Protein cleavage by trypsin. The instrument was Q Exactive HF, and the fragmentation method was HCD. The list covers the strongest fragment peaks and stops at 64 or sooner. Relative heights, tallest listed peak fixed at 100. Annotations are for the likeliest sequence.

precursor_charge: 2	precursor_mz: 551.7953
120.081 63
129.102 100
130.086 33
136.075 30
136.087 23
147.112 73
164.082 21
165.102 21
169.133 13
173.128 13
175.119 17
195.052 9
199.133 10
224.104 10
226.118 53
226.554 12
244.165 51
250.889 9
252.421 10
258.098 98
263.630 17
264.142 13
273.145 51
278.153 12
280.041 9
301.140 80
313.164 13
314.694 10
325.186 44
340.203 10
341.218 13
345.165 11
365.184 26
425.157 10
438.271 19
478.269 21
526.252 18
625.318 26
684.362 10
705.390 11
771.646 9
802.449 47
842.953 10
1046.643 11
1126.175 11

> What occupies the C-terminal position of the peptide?
Lysine, symbol K.

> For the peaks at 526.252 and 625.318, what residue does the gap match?
They sit 99.066 apart, and that matches valine (V) (residue mass 99.068).

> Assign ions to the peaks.
y1 +K 147.112
y2 +M 278.153
y3 +S 365.184
y4 +L 478.269
y6 +QV 705.390
y7 +P 802.449
b1 +(+26)-H 164.082
b2 +H 301.140
b4 +PQ 526.252
b4++ 263.630
b5 +V 625.318
b5++ 313.164
y1-H2O 129.102
y1-NH3 130.086
a1 136.087
a2 273.145
internal PQV 325.186
internal QVL 341.218
internal PQVL 438.271

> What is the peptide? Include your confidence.
* (+26)-HHPQVLSMK (90%)

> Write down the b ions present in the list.
b1, b2, b4 and b5.

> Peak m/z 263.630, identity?
The peak at m/z 263.630 is b4++: the first 4 residues (HHPQ), charge 2+.

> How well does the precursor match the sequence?
Calculation gives m/z 551.7949, hence an error of +0.6 ppm.

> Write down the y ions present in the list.
y1, y2, y3, y4, y6 and y7.